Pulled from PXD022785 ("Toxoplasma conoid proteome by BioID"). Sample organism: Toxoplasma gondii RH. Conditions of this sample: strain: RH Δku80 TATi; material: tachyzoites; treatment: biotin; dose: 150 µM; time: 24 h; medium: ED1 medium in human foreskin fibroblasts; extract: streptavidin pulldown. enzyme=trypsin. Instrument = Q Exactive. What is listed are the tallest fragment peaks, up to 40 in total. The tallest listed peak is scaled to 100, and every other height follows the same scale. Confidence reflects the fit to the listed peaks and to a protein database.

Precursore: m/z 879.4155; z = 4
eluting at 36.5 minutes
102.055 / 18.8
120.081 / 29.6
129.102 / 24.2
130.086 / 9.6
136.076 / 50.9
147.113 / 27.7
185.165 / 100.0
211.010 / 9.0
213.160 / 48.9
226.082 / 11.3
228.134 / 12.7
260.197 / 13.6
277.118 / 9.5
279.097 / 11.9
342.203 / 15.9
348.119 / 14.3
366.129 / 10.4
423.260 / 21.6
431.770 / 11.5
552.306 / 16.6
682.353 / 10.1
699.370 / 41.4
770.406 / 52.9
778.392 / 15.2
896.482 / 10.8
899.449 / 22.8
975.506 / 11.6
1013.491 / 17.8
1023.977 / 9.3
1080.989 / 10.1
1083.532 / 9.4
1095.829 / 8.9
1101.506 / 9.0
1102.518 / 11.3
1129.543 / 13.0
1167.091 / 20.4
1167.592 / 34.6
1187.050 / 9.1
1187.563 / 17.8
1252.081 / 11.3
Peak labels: 147.113: y1, 260.197: y2, 423.260: y3, 552.306: y4, 699.370: y5, 770.406: y6, 899.449: y7, 1013.491: y8, 1101.506: y27 3+, 213.160: b2, 342.203: b3, 1129.543: b19 2+, 129.102: y1-H2O, 130.086: y1-NH3, 185.165: a2, 277.118: int. FE, 102.055: immonium E, 120.081: immonium F, 136.076: immonium Y
Sequence: LVEYGVVSEKDRDQLFYTDDENEAFEYLK - 90%
Molecular formula: C158H232N36O55 | Precursor error: -3.8 ppm | Matched intensity: 67% | Bond coverage: 11 of 28 | From protein: Lysine decarboxylase domain-containing protein (BN1205_060750, B9Q6L3) | Precursor neutral mass: 3513.633 Da